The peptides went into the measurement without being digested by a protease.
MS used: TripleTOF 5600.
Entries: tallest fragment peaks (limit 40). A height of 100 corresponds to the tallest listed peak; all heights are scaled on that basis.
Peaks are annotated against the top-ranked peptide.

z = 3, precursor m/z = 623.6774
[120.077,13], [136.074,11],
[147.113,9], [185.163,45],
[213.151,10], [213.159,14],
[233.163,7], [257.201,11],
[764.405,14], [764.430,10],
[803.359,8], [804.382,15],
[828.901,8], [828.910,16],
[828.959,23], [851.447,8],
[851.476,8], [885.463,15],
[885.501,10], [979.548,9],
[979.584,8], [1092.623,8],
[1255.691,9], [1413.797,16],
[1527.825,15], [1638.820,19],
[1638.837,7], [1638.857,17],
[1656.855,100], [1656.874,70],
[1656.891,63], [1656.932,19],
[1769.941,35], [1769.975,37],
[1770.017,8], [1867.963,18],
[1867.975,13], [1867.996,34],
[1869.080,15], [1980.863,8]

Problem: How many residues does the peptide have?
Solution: Number of residues: 16.

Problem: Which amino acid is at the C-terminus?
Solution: The residue is lysine (K).

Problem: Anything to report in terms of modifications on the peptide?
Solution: No, there is none to report.

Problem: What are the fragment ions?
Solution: 136.07: imm. Y, 147.11: y1+, 185.16: a2+, 213.16: b2+, 764.41: y13++, 828.91: y14++, 851.45: y7+, 885.46: y15++, 979.55: y8+, 1092.62: y9+, 1255.69: y10+, 1413.80: y12+, 1527.83: y13+, 1638.84: y14-H2O+, 1656.86: y14+, 1769.94: y15+

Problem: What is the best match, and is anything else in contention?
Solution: VLENGTYIKDDTIFIK [very high]

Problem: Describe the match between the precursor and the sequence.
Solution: The calculated m/z equals 623.6717; accordingly, the error equals +9.2 ppm.